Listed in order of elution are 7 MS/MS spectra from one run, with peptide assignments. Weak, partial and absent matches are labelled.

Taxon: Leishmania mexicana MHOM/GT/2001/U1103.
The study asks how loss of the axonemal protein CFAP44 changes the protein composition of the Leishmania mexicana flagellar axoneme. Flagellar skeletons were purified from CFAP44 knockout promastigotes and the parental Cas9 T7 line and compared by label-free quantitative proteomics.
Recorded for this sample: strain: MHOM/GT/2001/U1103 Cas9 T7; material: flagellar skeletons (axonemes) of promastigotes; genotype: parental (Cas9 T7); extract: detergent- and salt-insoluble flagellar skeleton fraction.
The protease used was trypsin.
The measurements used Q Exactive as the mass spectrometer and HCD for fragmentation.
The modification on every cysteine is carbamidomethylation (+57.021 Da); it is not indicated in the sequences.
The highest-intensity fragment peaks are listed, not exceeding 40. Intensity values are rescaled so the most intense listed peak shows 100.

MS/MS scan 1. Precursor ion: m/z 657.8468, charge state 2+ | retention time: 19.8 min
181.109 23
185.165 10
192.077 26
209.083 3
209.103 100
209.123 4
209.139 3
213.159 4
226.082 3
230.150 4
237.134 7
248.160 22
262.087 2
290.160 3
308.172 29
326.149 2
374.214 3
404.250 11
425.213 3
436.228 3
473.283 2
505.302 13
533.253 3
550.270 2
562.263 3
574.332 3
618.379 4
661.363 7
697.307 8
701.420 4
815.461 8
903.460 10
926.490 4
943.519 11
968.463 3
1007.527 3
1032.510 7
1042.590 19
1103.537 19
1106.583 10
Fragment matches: {"b2": 209.103, "b3": 308.172, "a2": 181.109, "y2": 248.160, "y10-CH4SO": 1042.590, "y5": 505.302, "y4": 404.250, "y9-CH4SO": 943.519, "y10": 1106.583, "y8-CH4SO": 815.461, "b6": 697.307, "internal-HV": 237.134, "y7-CH4SO": 701.420, "y2-H2O": 230.150, "y6": 618.379, "y9": 1007.527, "internal-HV-CO": 209.139, "y7-H2O++": 374.214, "b3-H2O": 290.160, "b5-NH3": 533.253, "b4": 436.228, "b9": 968.463, "internal-NM(ox)": 262.087, "b5": 550.270}
Top candidate: AHVQNM(ox)ITGVTK, 99%
Theoretical neutral mass: 1313.6762 Da; Explained intensity: 73%; Cleavages seen: 9 of 11; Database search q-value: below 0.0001; From protein: Putative 60S ribosomal protein L9 (LMXM_21_1050, E9AV89); Residues whose order the peaks leave open: A1-H2, T11-K12

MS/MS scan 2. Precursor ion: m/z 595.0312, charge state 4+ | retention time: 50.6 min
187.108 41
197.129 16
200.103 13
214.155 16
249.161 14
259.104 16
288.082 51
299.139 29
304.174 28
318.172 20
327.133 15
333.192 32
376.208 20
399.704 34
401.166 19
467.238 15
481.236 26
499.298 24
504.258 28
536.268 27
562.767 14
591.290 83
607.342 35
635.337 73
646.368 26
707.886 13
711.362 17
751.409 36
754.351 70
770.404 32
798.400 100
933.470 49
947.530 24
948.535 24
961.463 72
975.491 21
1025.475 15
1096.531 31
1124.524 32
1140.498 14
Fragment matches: {"b7": 798.400, "y5": 591.290, "b6": 635.337, "b8": 961.463, "y6": 754.351, "a8": 933.470, "a6": 607.342, "b7++": 399.704, "a7": 770.404, "y2": 333.192, "b9": 1124.524, "a9": 1096.531, "internal-YY-CO": 299.139, "y4": 504.258, "b5": 536.268, "b8++": 481.236, "b6++": 318.172, "internal-SGN": 259.104, "internal-YY": 327.133, "y9": 1025.475, "b9++": 562.767}
Top candidate: RHGQGVYYYLNGDVYSGNWK picked at isotope +1, 90%
Theoretical neutral mass: 2375.1083 Da; Explained intensity: 66%; Cleavages seen: 10 of 19; Residues whose order the peaks leave open: R1-G5, L10-N11, G12-V14, G17-N18, W19-K20

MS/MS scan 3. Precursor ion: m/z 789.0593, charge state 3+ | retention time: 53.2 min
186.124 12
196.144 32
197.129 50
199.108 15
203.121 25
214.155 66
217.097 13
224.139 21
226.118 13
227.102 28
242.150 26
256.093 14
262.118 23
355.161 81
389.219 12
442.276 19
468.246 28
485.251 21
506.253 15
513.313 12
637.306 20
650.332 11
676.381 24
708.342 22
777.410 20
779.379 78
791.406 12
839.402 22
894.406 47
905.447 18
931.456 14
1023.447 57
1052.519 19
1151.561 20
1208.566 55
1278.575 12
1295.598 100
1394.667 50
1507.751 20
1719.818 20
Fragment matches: {"y12": 1295.598, "internal-PEQ": 355.161, "y7": 779.379, "a2": 214.155, "y9": 1023.447, "y11": 1208.566, "y13": 1394.667, "y8": 894.406, "internal-PE": 227.102, "internal-PEQL": 468.246, "b2": 242.150, "internal-FN": 262.118, "b7-H2O": 839.402, "y6": 708.342, "b2-H2O": 224.139, "b4-H2O": 485.251, "y14": 1507.751, "y5": 637.306, "internal-PE-CO": 199.108, "y17++": 931.456, "b3": 389.219, "internal-GK": 186.124, "y12-NH3": 1278.575}
Top candidate: QLFNPEQLVSGKEDAANNYAR picked at isotope +1, 90%
Theoretical neutral mass: 2363.1506 Da; Explained intensity: 71%; Cleavages seen: 12 of 20; Residues whose order the peaks leave open: Q1-L2, P5-Q7, G11-K12, N17-R21

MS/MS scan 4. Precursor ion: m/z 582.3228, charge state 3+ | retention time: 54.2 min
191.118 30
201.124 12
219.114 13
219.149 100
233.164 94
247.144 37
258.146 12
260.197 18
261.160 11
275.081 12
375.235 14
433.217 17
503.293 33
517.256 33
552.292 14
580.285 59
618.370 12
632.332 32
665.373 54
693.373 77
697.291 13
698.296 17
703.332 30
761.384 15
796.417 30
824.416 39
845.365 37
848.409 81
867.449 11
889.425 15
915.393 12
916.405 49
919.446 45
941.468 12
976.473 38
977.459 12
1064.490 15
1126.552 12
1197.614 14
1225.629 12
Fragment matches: {"a2": 233.164, "b4": 503.293, "b5": 632.332, "y2": 260.197, "b6": 761.384, "b2": 261.160}
Top candidate: FLLEEENRGLQGVLK, 40%; or another sequence or form, 60%

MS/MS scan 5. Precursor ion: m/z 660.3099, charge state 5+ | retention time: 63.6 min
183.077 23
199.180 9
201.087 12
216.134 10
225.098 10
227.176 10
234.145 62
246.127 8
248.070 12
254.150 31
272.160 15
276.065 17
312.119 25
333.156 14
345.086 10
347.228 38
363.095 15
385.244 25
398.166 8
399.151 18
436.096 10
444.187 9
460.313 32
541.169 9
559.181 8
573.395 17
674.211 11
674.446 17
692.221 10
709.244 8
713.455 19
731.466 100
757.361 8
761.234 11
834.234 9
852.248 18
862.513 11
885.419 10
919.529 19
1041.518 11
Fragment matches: {"y7": 731.466, "y2": 234.145, "y3": 347.228, "y4": 460.313, "internal-GTL-H2O": 254.150, "internal-GTLL": 385.244, "b3-H2O": 312.119, "b2-H2O": 183.077, "y9": 919.529, "y7-H2O": 713.455, "b4-H2O": 399.151, "b7": 852.248, "internal-CD": 276.065, "y6": 674.446, "y5": 573.395, "internal-SCD": 363.095, "internal-GTL": 272.160, "internal-QGF": 333.156, "internal-SC": 248.070, "b2": 201.087, "y8": 862.513, "b6-H2O": 674.211, "b6": 692.221, "internal-CDC": 436.096, "internal-SH": 225.098, "internal-SCD-H2O": 345.086, "y2-H2O": 216.134, "internal-LL": 227.176, "b7-H2O": 834.234, "internal-LL-CO": 199.180, "b5-H2O": 559.181}
Top candidate: EAESCDCLQGFQLSHSLGGGTGSGMGTLLISK, 90%
Theoretical neutral mass: 3296.5112 Da; Explained intensity: 89%; Cleavages seen: 11 of 31; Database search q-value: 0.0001; Residues whose order the peaks leave open: E1-A2, E3-D6, L8-S23, S31-K32

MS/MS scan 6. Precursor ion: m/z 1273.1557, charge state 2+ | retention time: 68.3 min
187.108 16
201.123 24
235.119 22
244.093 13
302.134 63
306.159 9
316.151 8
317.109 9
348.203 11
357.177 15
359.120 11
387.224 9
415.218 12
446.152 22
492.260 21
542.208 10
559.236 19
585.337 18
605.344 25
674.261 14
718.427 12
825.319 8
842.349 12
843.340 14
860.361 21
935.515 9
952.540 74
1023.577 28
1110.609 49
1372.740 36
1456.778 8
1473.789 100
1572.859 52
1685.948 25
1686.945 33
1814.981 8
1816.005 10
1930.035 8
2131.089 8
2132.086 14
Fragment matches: {"y13": 1473.789, "y8": 952.540, "b3": 302.134, "y14": 1572.859, "y10": 1110.609, "y12": 1372.740, "y15 isotope": 1686.945, "y9": 1023.577, "y5": 605.344, "y15": 1685.948, "internal-IS": 201.123, "internal-SDNE": 446.152, "internal-PH": 235.119, "y4": 492.260, "b8": 860.361, "b2": 187.108, "internal-NEL": 357.177, "y19 isotope": 2132.086, "b8-NH3": 843.340, "internal-NE": 244.093, "y6": 718.427, "b4": 415.218, "b8-H2O": 842.349, "internal-PHI": 348.203, "internal-DNE": 359.120, "a4": 387.224, "y2": 306.159, "internal-SDN": 317.109, "y8-NH3": 935.515, "y19": 2131.089, "internal-DIS": 316.151, "y16": 1814.981}
Top candidate: SVDISDNELVTVYSAPHIISVMR, 99%
Theoretical neutral mass: 2544.2894 Da; Explained intensity: 89%; Cleavages seen: 15 of 22; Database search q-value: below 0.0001; From protein: EF-hand domain-containing protein (LMXM_24_1560, E9AX01); Residues whose order the peaks leave open: S1-V2, S5-N7, V12-Y13, P16-H17, S20-V21, M22-R23

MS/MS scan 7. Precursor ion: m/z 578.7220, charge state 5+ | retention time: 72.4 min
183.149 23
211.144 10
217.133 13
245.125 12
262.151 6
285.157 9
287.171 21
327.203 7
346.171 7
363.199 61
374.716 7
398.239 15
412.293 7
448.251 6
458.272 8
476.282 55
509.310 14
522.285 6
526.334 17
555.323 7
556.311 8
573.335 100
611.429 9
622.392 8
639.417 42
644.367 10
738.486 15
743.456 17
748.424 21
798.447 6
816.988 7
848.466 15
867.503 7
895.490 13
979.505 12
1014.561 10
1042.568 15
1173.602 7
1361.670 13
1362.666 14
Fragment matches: {"y5": 573.335, "y3": 363.199, "y4": 476.282, "b6": 639.417, "internal-PL-CO": 183.149, "y5++": 287.171, "internal-PFPRLH": 748.424, "b5": 526.334, "b13++": 743.456, "internal-LAVN": 398.239, "b7": 738.486, "y8": 848.466, "b5-NH3": 509.310, "y9": 979.505, "y2-NH3": 245.125, "internal-PL": 211.144, "y6": 644.367, "internal-AVN": 285.157, "y5-NH3": 556.311, "b6-NH3": 622.392, "y4-H2O": 458.272, "y5-H2O": 555.323, "b4": 412.293, "internal-VNL": 327.203, "y3-NH3": 346.171, "b14++": 816.988, "y2": 262.151}
Top candidate: KLAVNLVPFPRLHFFMMGFAPLTSR, 99%
Theoretical neutral mass: 2888.5710 Da; Explained intensity: 81%; Cleavages seen: 13 of 24; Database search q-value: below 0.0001; Residues whose order the peaks leave open: K1-V4, P8-H13, F15-M16, G18-F19, S24-R25